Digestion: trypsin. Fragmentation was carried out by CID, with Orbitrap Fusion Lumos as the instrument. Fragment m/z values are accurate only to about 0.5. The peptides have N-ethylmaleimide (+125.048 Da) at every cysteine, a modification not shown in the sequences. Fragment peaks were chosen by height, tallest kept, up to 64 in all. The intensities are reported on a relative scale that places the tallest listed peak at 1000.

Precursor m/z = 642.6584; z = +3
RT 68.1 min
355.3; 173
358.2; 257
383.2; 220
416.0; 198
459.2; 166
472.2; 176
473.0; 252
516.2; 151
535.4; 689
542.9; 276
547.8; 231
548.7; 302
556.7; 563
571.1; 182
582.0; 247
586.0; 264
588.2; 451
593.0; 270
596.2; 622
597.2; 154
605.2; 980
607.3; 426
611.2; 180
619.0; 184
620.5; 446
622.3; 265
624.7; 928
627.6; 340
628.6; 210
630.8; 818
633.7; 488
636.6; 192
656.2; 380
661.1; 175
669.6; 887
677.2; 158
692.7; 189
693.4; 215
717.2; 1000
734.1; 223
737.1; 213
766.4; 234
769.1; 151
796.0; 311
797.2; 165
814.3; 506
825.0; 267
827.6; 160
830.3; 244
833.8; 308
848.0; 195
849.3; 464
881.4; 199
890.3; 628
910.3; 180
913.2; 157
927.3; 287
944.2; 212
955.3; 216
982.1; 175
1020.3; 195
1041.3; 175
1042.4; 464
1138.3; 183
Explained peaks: 459.2 [y4], 473.0 [y8 2+], 548.7 [b10 2+], 556.7 [y10 2+], 588.2 [y5], 605.2 [b11 2+], 607.3 [y11 2+], 636.6 [precursor-H2O 3+], 669.6 [b12 2+], 717.2 [y6], 734.1 [b13 2+], 814.3 [b7], 830.3 [y7], 833.8 [b15 2+], 881.4 [b16-H2O 2+], 890.3 [b16 2+], 944.2 [y8], 982.1 [b9]
Sequences that fit:
  EFDHIATPANLEEQALK: almost certain, 99%
Chemical formula: C85H132N22O29
Calculated mass: 1924.9531 Da
Error: +0.2 ppm
Matched intensity: 37%
Neutral mass: 1924.953 Da